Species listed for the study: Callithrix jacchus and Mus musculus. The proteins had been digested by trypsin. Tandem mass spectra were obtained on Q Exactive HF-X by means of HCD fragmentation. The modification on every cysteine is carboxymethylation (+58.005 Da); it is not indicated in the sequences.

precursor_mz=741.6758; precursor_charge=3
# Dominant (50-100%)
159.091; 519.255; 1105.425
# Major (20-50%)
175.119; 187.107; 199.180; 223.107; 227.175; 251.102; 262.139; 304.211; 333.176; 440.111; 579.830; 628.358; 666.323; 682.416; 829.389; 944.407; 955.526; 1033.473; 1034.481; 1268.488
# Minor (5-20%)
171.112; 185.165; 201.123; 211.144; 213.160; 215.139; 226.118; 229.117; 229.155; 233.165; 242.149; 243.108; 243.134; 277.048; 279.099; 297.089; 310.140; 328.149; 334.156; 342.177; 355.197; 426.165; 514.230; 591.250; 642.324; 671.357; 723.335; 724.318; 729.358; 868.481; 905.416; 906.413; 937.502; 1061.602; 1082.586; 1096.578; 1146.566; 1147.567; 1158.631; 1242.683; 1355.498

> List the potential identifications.
LLKPTEWSYCDYFWADK (almost certain, 99%)

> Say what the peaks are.
imm(W) 159.091; a2 199.180; internal-SY-CO 223.107; b2 227.175; internal-SY 251.102; y2 262.139; internal-CD 277.048; internal-DY 279.099; internal-PTE-H2O 310.140; internal-PTE 328.149; y3 333.176; internal-FW 334.156; internal-DYF 426.165; internal-YCD 440.111; internal-PTEW 514.230; y4 519.255; y5 666.323; b6 682.416; y6 829.389; y7 944.407; b8 955.526; y8 1105.425; y9 1268.488

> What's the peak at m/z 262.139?
For m/z 262.139, the assignment is y2: the last 2 residues (DK), charge 1+.

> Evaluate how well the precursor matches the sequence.
The calculated m/z is 741.6750, so the error is +1.1 ppm.

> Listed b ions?
b2, b6 and b8.

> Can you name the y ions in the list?
y2, y3, y4, y5, y6, y7, y8 and y9.